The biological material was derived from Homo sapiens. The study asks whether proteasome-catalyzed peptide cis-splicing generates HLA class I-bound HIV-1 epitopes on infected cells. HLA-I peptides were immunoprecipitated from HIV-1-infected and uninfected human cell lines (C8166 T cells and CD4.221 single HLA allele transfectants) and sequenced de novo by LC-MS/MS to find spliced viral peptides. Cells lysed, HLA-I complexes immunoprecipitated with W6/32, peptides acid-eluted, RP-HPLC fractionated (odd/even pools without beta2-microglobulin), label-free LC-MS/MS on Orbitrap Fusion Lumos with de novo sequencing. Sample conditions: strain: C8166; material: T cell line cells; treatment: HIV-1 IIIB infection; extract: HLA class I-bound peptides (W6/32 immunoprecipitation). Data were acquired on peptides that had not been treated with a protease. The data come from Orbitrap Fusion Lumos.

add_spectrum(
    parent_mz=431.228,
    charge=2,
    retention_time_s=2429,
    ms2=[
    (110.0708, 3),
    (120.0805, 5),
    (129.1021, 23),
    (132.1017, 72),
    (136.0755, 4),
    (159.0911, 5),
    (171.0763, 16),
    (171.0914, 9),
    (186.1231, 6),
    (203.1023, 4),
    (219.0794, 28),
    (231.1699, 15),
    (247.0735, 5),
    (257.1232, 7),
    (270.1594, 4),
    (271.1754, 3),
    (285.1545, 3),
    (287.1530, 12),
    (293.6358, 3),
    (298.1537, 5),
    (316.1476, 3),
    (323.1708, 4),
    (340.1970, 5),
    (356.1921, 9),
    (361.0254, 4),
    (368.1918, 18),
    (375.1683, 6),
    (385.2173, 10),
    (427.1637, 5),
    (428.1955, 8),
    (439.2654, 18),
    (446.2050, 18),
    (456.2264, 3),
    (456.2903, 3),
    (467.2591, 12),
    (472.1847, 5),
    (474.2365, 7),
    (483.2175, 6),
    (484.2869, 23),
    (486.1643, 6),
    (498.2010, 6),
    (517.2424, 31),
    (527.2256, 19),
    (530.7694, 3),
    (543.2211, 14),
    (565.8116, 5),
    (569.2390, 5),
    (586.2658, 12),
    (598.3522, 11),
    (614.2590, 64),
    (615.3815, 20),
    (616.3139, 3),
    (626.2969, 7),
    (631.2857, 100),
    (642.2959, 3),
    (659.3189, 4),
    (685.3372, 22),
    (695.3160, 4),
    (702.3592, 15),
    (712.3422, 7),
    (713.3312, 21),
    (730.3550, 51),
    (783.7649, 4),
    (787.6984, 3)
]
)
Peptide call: DMKAANVL
Reliability: 99%
Other candidates: -
Modifications: none | Elemental formula: C36H64N10O12S | Monoisotopic mass: 860.4426 Da | Cleavages seen: 6 of 7 | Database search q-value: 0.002 | Protein's organism: Homo sapiens
Assigned peaks:
m/z 132.10: y1+
m/z 231.17: y2+
m/z 615.38: y6+
m/z 247.07: b2+
m/z 375.17: b3+
m/z 446.21: b4+
m/z 517.24: b5+
m/z 631.29: b6+
m/z 316.15: b6++
m/z 730.36: b7+
m/z 598.35: y6-NH3+
m/z 428.20: b4-H2O+
m/z 614.26: b6-NH3+
m/z 712.34: b7-H2O+
m/z 713.33: b7-NH3+
m/z 219.08: a2+
m/z 702.36: a7+
m/z 257.12: int. AAN
m/z 271.18: int. KAA
m/z 285.15: int. ANV
m/z 356.19: int. AANV
m/z 385.22: int. KAAN